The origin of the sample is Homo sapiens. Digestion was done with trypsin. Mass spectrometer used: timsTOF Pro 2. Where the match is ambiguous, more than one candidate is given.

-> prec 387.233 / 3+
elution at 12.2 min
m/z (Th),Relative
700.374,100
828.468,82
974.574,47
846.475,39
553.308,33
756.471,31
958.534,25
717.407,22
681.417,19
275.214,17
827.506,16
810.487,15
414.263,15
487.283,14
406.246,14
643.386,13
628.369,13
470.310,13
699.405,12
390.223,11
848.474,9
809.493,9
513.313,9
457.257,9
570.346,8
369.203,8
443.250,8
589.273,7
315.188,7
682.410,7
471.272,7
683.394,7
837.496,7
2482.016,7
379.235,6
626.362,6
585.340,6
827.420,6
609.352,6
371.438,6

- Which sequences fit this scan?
  GKFAIRPDKK
Confidence in the match: 99%

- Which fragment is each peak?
  * 487.283 = y4+
* 643.386 = y5+
* 756.471 = y6+
* 827.506 = y7+
* 974.574 = y8+
* 443.250 = b8++
* 626.362 = y5-NH3+
* 809.493 = y7-H2O+
* 810.487 = y7-NH3+

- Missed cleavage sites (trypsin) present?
  2, C-terminal to K2 and K9.